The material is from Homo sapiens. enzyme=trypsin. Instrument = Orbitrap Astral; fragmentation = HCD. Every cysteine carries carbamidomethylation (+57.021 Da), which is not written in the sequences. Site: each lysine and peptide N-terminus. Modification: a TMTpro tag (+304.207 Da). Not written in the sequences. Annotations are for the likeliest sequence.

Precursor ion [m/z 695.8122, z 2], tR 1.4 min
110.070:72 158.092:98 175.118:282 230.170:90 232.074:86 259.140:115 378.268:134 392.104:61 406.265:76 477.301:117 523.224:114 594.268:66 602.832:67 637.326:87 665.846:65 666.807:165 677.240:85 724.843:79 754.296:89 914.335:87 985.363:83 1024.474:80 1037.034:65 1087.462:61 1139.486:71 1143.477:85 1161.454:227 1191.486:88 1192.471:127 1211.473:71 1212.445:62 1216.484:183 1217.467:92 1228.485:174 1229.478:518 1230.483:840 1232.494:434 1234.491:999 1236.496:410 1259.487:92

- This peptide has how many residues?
  Number of residues: 9.

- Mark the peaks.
  158.092 = y1-NH3; 175.118 = y1; 259.140 = y2-NH3; 378.268 = a1; 406.265 = b1; 477.301 = b2; 523.224 = y4; 594.268 = y5; 637.326 = b3; 754.296 = y6; 914.335 = y7; 985.363 = y8

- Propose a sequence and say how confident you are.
  TACCASCTR, 99%

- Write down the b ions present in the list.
  b1, b2 and b3.

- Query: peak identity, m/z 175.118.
  The ion observed at m/z 175.118 is y1. It represents the last residue (R), charge 1+.

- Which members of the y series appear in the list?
  y1, y4, y5, y6, y7 and y8.

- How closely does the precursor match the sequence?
  Taking 695.8135 as the calculated m/z, the error equals -1.8 ppm.